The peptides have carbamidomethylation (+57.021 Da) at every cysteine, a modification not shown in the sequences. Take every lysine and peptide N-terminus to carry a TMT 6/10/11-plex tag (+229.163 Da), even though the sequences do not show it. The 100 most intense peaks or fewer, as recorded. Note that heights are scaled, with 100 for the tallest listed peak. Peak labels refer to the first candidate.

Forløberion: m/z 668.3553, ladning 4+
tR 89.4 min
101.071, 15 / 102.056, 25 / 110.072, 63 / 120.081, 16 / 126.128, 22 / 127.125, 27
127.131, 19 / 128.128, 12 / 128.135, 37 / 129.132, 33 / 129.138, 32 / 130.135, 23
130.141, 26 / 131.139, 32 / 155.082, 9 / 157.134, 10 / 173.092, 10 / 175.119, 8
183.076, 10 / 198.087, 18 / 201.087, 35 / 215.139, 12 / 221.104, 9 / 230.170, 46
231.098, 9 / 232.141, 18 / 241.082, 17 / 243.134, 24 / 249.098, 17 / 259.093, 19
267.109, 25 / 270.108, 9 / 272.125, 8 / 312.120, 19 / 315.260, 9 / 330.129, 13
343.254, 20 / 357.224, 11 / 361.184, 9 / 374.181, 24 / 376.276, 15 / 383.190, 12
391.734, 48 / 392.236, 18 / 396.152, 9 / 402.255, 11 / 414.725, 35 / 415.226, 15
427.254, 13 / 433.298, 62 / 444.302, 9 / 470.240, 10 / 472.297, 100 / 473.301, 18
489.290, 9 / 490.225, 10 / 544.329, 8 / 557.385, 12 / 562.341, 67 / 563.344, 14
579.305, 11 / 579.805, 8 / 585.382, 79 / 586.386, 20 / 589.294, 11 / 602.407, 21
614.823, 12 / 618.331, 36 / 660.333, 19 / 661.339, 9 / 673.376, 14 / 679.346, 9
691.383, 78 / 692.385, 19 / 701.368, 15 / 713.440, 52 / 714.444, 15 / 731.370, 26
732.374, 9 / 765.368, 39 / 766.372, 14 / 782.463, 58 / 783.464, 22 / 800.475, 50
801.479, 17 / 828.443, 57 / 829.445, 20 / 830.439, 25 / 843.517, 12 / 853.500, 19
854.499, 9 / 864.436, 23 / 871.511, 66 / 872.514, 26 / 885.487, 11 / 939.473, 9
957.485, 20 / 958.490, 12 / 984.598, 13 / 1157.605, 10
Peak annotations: y1 = 376.276, y2 = 433.298, y3 = 562.341, y4 = 691.383, y5 = 828.443, y5++ = 414.725, y6 = 957.485, y8 = 1157.605, y8++ = 579.305, y9++ = 614.823, y10++ = 679.346, b1 = 343.254, b2 = 472.297, b3 = 585.382, b4 = 713.440, b5 = 800.475, b6 = 871.511, b7 = 984.598, y3-H2O = 544.329, y4-H2O = 673.376, y6-H2O = 939.473, y6-H2O++ = 470.240, b5-H2O = 782.463, b6-H2O = 853.500, a1 = 315.260, a2 = 444.302, a3 = 557.385, a6 = 843.517, EA-CO internal = 173.092, EA-H2O internal = 183.076, EA internal = 201.087, EL-CO internal = 215.139, EE-CO internal = 231.098, EE-H2O internal = 241.082, EL internal = 243.134, EH-H2O internal = 249.098, EE internal = 259.093, EH internal = 267.109, AEA internal = 272.125, EEA-H2O internal = 312.120, EEA internal = 330.129, EHE internal = 396.152, imm. Q = 101.071, imm. E = 102.056, imm. H = 110.072, intact tag = 230.170, tag reporter = 126.128, tag reporter = 127.125, tag reporter = 127.131, tag reporter = 128.128, tag reporter = 128.135, tag reporter = 129.132, tag reporter = 129.138, tag reporter = 130.135, tag reporter = 130.141, tag reporter = 131.139, y5++ iso1 = 415.226, b2 iso1 = 473.301, y3 iso1 = 563.344, y8++ iso1 = 579.805, b3 iso1 = 586.386, y4 iso1 = 692.385, b4 iso1 = 714.444, b5-H2O iso1 = 783.464, b5 iso1 = 801.479, y5 iso1 = 829.445, b6-H2O iso1 = 854.499, b6 iso1 = 872.514, y6 iso1 = 958.490
Leading candidate: LELQSALEEAEASLEHEEGK 0.99
Modifications: only the fixed ones | Precursor mass error: +4.5 ppm | Explained intensity: 77% | Cleavages seen: 16 of 19 | Order taken from the database: E8-A10, S13-L14
Likely interfering peptide: TASEM[+15.9949]VLADDNFSTIVAAVEEGR (4+, m/z 668.34): y1 = 175.119, y2 = 232.141, y3 = 361.184, b2 = 402.255, b3 = 489.290, y4 = 490.225, y5 = 589.294, b4 = 618.331, y6 = 660.333, y7 = 731.370, b5 = 765.368, y8 = 830.439, b6 = 864.436

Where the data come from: The sample originates from Mus musculus. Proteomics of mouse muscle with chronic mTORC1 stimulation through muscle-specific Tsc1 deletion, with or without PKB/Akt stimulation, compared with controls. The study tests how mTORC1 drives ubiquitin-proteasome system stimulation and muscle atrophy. Gastrocnemius or tibialis anterior lysed in SDC, trypsin digested, TMT 10-plex labeled, high-pH fractionated into 12 fractions; nanoLC (EASY-nLC 1000, C18, 90 min gradient) on Q Exactive HF, HCD. Recorded for this sample: material: skeletal muscle. Peptides were produced with trypsin as the protease. Which instrument? Q Exactive HF.